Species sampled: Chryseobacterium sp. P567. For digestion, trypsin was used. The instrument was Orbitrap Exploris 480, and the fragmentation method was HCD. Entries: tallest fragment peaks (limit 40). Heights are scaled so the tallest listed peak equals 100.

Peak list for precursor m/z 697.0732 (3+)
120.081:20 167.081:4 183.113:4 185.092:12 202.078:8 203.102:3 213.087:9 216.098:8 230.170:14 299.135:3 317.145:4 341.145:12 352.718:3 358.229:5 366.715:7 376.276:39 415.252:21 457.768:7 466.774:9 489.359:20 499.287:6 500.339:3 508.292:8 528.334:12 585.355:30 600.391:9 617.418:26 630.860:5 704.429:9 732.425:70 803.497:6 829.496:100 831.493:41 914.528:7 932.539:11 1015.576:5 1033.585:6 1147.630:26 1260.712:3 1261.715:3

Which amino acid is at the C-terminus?
K (lysine).

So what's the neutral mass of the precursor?
2088.198 Da, obtained as 3 × (m/z − 1.00728).

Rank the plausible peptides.
[TMT6plex]-QGIGFVTTNIPDQLK[TMT6plex]
Reliability: 0.99

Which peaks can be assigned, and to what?
376.28  y1
489.36  y2
617.42  y3
829.50  y5
358.23  b1
415.25  b2
528.33  b3
585.36  b4
732.43  b5
831.49  b6
932.54  b7
1033.59  b8
1147.63  b9
1260.71  b10
600.39  y3-NH3
914.53  b7-H2O
1015.58  b8-H2O
500.34  a3
704.43  a5
803.50  a6
185.09  int(PD-CO)
203.10  int(TT)
213.09  int(PD)
216.10  int(TN)
299.14  int(TTN-H2O)
317.15  int(TTN)
341.15  int(PDQ)
120.08  Imm-F
230.17  cleaved tag
1261.72  b10 iso1

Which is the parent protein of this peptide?
Glycerophosphodiester phosphodiesterase (EU348_17105, A0A411DR12, Chryseobacterium indologenes), residues 232 to 246.

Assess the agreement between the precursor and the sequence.
Calculation gives m/z 697.0734, hence an error of -0.3 ppm.